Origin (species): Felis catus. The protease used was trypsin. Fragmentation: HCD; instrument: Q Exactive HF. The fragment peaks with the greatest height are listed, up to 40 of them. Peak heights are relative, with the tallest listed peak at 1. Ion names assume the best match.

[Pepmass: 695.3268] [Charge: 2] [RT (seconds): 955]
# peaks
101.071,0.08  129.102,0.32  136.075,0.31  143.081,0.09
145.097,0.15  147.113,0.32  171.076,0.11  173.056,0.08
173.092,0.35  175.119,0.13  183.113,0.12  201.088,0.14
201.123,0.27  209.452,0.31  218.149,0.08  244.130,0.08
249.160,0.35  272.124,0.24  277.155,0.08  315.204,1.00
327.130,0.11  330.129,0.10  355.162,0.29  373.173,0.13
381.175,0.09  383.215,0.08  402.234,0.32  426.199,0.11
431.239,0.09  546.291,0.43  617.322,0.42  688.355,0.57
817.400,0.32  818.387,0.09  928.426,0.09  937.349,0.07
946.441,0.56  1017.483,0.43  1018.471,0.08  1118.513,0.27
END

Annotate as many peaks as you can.
* 129.102 = y1-H2O+
* 143.081 = internal AA
* 145.097 = internal TA-CO
* 147.113 = y1+
* 173.056 = b2+
* 173.092 = internal TA
* 201.088 = internal AE
* 201.123 = y2-NH3+
* 218.149 = y2+
* 244.130 = a3+
* 272.124 = b3+
* 315.204 = y3+
* 330.129 = internal AEE
* 355.162 = b4-H2O+
* 373.173 = b4+
* 402.234 = y4+
* 426.199 = b5-H2O+
* 546.291 = y6+
* 617.322 = y7+
* 688.355 = y8+
* 817.400 = y9+
* 928.426 = y10-H2O+
* 946.441 = y10+
* 1017.483 = y11+
* 1118.513 = y12+

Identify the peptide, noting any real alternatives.
GDVTAEEAAGSSPAK [near certain]

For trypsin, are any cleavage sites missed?
None.

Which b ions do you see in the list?
b2, b3 and b4.

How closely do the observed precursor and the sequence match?
Calculation gives m/z 695.3283, hence an error of -2.1 ppm.